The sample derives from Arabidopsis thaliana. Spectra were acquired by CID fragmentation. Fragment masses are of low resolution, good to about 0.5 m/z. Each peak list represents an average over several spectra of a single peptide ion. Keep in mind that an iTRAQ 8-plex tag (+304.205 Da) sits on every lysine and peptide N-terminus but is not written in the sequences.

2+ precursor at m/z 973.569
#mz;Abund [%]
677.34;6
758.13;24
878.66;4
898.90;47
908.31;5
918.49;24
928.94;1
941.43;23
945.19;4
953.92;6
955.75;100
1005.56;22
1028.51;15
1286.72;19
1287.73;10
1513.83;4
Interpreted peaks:
941.43	y9
1028.51	y10
677.34	b4
918.49	b6
1005.56	b7
1286.72	b10
1513.83	b12
1287.73	b10 isotope
Match: MLGALQSPAINLVTTL
Estimated probability: 0.90
Calculated mass: 1945.1225 Da; Share of listed intensity explained: 39%; Bonds covered: 5 of 15; Protein match: Large ribosomal subunit protein uL10c (RPL10, Q9FY50); Residues: 181-196; Order not fixed by the main ion series: M1-A4, L5-Q6, P8-I10, N11-L12, V13-L16